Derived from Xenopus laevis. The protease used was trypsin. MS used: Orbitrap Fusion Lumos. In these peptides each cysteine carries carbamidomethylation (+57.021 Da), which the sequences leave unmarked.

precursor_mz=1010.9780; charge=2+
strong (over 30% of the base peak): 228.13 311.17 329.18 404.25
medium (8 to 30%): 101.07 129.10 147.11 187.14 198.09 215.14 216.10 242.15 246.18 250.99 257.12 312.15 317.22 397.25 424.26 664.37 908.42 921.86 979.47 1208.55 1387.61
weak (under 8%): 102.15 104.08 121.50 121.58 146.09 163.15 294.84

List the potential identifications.
* INTLQQDNDAEDM[Oxidation]ISAVK | 99%

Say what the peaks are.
{"b3": 329.18, "b3-H2O": 311.17, "b2": 228.13, "y4": 404.25, "y1": 147.11, "internal NT": 216.10, "internal TL-CO": 187.14, "y2": 246.18, "b4-H2O": 424.26, "y11": 1208.55, "y6": 664.37, "internal LQ": 242.15, "b3-NH3": 312.15, "y1-H2O": 129.10, "internal TL": 215.14, "y3": 317.22, "internal QQ": 257.12, "y9": 979.47, "internal NT-H2O": 198.09, "Imm-Q": 101.07}